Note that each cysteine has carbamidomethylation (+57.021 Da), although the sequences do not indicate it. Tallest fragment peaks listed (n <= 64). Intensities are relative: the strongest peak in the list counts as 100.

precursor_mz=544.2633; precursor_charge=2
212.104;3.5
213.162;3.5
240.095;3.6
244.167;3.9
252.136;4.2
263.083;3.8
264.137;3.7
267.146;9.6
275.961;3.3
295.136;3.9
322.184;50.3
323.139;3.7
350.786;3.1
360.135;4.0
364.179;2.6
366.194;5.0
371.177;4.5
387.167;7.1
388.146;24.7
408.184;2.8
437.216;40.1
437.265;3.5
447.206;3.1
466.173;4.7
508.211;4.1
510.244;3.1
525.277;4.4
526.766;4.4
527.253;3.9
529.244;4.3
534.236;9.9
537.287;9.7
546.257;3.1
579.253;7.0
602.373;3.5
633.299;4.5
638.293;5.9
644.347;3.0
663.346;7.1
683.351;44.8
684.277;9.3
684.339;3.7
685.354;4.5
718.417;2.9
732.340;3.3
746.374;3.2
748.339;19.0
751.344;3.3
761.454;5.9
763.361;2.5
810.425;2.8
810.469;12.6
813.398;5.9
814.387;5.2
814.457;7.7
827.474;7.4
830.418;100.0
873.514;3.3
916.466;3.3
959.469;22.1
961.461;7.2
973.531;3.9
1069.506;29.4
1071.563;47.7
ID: QEFFVDFR [firm]
Modifications: none | Formula: C52H70N12O14 | Explained intensity: 52% | Protein: Inhibin beta C chain (INHBC, P55103) | Residues: 250-257 | Organism: Homo sapiens | Observed mass: 1086.512 Da
Ions assigned:
322.184: y2
437.216: y3
683.351: y5
830.418: y6
959.469: y7
813.398: y6-17
240.095: b2-18
387.167: b3-18
388.146: b3-17
534.236: b4-18
633.299: b5-18
748.339: b6-18

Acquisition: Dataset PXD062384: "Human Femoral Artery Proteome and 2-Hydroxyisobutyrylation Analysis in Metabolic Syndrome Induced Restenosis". Organism: Homo sapiens. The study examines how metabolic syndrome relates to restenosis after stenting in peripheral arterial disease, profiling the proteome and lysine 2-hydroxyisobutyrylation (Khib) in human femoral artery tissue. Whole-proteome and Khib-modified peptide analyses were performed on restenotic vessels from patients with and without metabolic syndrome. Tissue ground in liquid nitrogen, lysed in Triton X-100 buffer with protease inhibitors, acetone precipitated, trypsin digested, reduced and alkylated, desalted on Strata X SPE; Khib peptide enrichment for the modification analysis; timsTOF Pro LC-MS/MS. Protein cleavage by trypsin. Mass spectrometer used: timsTOF Pro. Peaks come from MaxQuant's processed lists, in which most multiply charged fragments are given as 1+.